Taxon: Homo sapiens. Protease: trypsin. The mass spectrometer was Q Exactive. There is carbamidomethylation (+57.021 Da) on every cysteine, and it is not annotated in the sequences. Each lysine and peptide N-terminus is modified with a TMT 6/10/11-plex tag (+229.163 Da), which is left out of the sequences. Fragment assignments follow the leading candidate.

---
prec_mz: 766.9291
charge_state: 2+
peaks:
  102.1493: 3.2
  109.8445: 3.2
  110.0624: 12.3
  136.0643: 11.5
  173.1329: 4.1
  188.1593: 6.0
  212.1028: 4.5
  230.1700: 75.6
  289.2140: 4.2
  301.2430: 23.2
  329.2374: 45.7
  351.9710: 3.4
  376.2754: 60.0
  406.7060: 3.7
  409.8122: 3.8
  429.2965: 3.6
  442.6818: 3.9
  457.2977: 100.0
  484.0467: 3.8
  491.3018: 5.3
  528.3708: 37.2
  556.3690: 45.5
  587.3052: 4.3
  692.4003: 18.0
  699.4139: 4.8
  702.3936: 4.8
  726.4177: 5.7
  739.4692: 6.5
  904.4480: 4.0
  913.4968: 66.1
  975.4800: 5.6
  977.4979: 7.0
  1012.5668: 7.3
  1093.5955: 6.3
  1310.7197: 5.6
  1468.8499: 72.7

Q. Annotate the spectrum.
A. 376.2754 y1+, 491.3018 y2+, 977.4979 y6+, 329.2374 b1+, 457.2977 b2+, 556.3690 b3+, 702.3936 y4-CH4SO+, 913.4968 y6-CH4SO+, 1012.5668 y7-CH4SO+, 301.2430 a1+, 429.2965 a2+, 528.3708 a3+, 212.1028 internal PN, 230.1700 intact tag

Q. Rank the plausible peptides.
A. VQVPNM(ox)QDK
Conf.: 98%

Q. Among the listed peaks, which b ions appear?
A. b1, b2 and b3.

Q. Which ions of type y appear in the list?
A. y1, y2 and y6.

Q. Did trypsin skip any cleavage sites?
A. Zero missed sites.